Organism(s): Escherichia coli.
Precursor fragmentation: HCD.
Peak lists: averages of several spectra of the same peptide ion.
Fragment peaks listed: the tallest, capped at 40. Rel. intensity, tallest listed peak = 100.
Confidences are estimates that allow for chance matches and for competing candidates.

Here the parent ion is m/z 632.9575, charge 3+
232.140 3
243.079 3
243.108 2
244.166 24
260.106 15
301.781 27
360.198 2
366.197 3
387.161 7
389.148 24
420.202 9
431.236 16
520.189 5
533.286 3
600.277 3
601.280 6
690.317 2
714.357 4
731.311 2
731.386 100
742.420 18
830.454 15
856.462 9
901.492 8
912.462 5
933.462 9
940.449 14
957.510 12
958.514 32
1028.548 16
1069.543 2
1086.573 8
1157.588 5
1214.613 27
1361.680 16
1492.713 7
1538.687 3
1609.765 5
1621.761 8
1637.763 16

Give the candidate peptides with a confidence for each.
1. MQEM[Oxidation]FGEATNPTIAQGR 0.98

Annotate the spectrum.
232.140,y2
243.079,b2-NH3
260.106,b2
360.198,y3
389.148,b3
431.236,y4
742.420,y7
856.462,y8
957.510,y9
1028.548,y10
1157.588,y11
1214.613,y12
1361.680,y13
1637.763,y15

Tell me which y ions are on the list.
y2, y3, y4, y7, y8, y9, y10, y11, y12, y13 and y15.

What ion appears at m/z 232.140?
Ion: y2. m/z: 232.140. Corresponds to the last 2 residues (GR), charge 1+.